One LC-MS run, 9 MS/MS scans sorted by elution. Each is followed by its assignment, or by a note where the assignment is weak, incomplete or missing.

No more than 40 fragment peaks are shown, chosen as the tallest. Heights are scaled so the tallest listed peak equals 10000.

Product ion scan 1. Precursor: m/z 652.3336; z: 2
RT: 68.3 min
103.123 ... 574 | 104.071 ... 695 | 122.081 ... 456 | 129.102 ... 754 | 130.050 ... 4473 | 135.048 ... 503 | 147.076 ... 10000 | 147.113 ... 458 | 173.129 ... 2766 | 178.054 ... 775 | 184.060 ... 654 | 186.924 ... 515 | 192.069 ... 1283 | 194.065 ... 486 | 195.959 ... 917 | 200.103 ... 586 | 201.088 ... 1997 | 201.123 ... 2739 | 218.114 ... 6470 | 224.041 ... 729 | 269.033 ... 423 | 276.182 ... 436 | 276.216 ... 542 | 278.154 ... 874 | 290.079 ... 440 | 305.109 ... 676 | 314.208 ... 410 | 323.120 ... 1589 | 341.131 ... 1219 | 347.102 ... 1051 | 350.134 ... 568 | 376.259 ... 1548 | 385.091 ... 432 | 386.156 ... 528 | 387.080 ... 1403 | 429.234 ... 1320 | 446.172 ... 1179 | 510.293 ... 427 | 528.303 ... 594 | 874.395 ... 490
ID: SLLDVGC[+71.0371]DVIAQ
Confidence: high
Labelled peaks: 130.050 y1-NH3 | 147.076 y1 | 173.129 a2 | 200.103 y2-H2O | 201.088 y2-NH3 | 201.123 b2 | 218.114 y2 | 290.079 internal C[+71.0371]D | 314.208 b3 | 347.102 internal GC[+71.0371]D | 429.234 b4 | 446.172 internal DVGC[+71.0371] | 510.293 b5-H2O | 528.303 b5 | 874.395 b8

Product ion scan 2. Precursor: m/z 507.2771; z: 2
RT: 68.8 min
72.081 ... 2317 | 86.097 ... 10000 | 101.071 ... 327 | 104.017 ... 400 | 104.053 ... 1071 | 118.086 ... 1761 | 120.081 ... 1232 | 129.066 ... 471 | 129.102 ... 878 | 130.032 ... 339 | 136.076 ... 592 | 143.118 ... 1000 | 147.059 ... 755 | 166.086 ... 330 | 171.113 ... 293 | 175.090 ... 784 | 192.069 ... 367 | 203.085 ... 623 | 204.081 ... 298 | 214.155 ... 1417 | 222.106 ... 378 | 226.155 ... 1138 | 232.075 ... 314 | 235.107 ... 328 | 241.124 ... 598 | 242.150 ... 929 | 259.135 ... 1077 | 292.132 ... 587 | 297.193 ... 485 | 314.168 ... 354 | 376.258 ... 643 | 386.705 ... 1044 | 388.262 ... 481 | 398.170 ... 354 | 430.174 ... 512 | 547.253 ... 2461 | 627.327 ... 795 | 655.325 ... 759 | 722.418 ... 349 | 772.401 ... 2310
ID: AGLPKPTGC[+71.0371]V
Confidence: moderate
Labelled peaks: 72.081 imm V | 86.097 imm L/I | 101.071 a2 | 118.086 y1 | 129.066 b2 | 143.118 internal GL-CO | 171.113 internal GL | 204.081 internal GC[+71.0371]-CO | 214.155 a3 | 226.155 internal PK | 232.075 internal GC[+71.0371] | 242.150 b3 | 292.132 y2 | 386.705 y7 2+ | 430.174 internal PTGC[+71.0371] | 547.253 y5 | 655.325 internal PKPTGC[+71.0371] | 722.418 b8 | 772.401 y7

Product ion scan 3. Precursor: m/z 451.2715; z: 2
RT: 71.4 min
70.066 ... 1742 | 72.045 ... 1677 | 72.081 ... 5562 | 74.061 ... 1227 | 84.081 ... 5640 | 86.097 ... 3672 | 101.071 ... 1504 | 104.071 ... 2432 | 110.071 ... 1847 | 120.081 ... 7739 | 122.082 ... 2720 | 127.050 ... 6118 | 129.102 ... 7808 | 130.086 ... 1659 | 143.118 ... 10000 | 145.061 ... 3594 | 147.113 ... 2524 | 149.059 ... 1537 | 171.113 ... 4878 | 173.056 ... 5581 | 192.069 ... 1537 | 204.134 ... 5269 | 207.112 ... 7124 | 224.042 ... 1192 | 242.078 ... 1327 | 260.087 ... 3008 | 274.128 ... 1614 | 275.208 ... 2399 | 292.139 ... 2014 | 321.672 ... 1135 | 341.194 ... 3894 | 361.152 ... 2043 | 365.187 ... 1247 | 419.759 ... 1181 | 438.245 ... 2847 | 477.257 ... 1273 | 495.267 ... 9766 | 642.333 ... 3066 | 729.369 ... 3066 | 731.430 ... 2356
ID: AVEIVDKK
Confidence: low
Labelled peaks: 72.081 imm V | 84.081 imm K-NH3 | 86.097 imm L/I | 129.102 y1-H2O | 130.086 y1-NH3 | 143.118 a2 | 147.113 y1 | 171.113 b2 | 275.208 y2 | 731.430 y6

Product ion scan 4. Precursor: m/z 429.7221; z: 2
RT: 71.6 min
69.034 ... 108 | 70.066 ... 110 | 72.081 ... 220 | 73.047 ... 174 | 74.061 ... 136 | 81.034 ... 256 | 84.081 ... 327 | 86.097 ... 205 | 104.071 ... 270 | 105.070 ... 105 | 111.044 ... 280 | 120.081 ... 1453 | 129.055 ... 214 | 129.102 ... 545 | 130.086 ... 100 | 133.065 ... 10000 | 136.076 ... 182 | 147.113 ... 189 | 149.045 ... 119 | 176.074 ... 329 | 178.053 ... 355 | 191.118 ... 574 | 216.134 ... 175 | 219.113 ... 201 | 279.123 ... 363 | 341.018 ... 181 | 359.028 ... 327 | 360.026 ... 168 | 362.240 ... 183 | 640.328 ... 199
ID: unknown

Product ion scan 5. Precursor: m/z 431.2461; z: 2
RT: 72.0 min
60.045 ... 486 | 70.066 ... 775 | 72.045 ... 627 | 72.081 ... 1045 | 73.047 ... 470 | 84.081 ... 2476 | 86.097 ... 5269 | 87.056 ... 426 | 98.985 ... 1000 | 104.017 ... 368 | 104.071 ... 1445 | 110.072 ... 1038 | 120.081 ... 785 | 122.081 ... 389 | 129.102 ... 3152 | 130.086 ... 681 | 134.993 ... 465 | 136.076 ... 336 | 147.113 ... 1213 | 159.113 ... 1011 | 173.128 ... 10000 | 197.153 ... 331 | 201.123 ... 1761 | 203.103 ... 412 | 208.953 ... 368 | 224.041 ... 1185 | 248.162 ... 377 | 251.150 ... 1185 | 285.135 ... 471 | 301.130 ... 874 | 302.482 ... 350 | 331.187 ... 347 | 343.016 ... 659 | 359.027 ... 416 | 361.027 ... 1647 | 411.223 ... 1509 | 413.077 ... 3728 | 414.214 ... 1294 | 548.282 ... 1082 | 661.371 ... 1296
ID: SIIHYTK
Confidence: very high
Mods: none
Bonds covered: 5 of 6
Labelled peaks: 60.045 a1 | 84.081 imm K-NH3 | 86.097 imm L/I | 110.072 imm H | 129.102 y1-H2O | 130.086 y1-NH3 | 136.076 imm Y | 147.113 y1 | 173.128 a2 | 201.123 b2 | 248.162 y2 | 251.150 internal IH | 301.130 internal HY | 331.187 y5 2+ | 411.223 y3 | 414.214 internal IHY | 548.282 y4 | 661.371 y5

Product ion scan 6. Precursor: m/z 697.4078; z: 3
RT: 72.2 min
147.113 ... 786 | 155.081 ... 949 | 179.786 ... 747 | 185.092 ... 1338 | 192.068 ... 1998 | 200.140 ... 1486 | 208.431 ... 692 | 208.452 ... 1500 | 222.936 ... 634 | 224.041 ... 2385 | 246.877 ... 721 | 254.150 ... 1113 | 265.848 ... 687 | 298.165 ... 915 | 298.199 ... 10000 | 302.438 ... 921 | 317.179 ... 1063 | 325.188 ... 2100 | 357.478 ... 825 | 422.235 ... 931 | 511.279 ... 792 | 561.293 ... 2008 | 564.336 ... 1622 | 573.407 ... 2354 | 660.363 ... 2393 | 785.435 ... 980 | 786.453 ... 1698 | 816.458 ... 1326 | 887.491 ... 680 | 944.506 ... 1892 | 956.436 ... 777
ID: GVPGVAPASVVVLGAGVVGTNAAK
Confidence: high
Mods: none
Bonds covered: 7 of 23
Labelled peaks: 147.113 y1 | 200.140 y2-H2O | 254.150 b3 | 325.188 internal PGVA | 422.235 internal PGVAP | 561.293 y6 | 660.363 y7 | 816.458 y9 | 887.491 y10 | 944.506 y11

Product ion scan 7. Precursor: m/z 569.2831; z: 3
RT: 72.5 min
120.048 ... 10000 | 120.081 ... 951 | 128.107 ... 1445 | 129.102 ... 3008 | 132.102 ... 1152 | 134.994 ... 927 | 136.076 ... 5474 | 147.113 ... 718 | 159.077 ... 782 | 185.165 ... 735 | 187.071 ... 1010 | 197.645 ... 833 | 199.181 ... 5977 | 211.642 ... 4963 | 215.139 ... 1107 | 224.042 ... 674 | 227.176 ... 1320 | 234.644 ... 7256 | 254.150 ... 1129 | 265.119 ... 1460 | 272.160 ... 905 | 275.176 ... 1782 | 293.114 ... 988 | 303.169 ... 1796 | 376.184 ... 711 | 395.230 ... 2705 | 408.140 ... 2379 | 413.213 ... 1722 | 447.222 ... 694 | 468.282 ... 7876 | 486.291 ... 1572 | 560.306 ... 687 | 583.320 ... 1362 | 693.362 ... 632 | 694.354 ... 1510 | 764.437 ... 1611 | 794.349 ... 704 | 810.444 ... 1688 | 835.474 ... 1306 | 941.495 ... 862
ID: IIYEDMMVQGIHEK
Confidence: high
Mods: none
Bonds covered: 6 of 13
Labelled peaks: 129.102 y1-H2O | 136.076 imm Y | 147.113 y1 | 199.181 a2 | 227.176 b2 | 408.140 internal YED | 413.213 y3 | 583.320 y5 | 693.362 y6-H2O | 694.354 y6-NH3 | 810.444 y7 | 941.495 y8

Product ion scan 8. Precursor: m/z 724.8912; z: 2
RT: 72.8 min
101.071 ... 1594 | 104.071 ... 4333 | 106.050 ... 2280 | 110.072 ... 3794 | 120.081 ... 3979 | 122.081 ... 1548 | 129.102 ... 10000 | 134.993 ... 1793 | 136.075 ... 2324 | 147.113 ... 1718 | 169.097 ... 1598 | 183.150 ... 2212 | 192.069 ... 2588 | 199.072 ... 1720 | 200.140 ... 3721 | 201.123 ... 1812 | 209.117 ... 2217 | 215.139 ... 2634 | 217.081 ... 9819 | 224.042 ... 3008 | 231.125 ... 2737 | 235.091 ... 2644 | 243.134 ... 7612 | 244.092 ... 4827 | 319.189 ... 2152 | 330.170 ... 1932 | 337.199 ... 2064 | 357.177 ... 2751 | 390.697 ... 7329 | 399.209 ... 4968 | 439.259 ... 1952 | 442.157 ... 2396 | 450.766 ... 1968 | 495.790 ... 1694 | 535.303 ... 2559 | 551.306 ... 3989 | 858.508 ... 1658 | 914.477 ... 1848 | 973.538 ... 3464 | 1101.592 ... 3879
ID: AKHPTPLLDQLES
Confidence: very high
Mods: none
Bonds covered: 8 of 12
Labelled peaks: 101.071 imm Q | 106.050 y1 | 110.072 imm H | 200.140 b2 | 217.081 y2-H2O | 235.091 y2 | 319.189 b3-H2O | 330.170 y3-H2O | 337.199 b3 | 357.177 internal LDQ | 535.303 b5 | 551.306 b10 2+ | 858.508 b8 | 914.477 y8 | 973.538 b9 | 1101.592 b10

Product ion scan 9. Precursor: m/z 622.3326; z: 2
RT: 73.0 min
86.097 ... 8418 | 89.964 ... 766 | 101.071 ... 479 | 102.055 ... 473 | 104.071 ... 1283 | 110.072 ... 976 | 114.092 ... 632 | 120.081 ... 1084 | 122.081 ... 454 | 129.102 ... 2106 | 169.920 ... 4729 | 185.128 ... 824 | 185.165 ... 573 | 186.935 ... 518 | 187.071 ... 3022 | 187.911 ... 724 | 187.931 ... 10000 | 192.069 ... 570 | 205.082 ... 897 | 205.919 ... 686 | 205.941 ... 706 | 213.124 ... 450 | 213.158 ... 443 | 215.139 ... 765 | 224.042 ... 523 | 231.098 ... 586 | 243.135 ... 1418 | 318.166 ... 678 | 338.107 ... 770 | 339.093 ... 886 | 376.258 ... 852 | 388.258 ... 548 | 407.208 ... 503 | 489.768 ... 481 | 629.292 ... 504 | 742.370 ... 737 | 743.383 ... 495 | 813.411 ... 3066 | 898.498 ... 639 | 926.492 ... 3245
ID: REDDILAIIEG
Confidence: very high
Mods: none
Bonds covered: 5 of 10
Labelled peaks: 86.097 imm L/I | 102.055 imm E | 187.071 y2-H2O | 205.082 y2 | 318.166 y3 | 407.208 b7 2+ | 629.292 b5 | 742.370 b6 | 813.411 b7 | 898.498 a8 | 926.492 b8

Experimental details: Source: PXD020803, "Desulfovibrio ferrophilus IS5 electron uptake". In terms of species, the sample is from Desulfovibrio ferrophilus. The study looks for proteins that may take part in cathodic electron uptake by the iron-corroding sulfate reducer Desulfovibrio ferrophilus IS5. Whole-cell proteomes were profiled. Conditions of this sample: strain: IS5; material: whole cells. Digestion protease: trypsin. Instrument of acquisition: Q Exactive HF.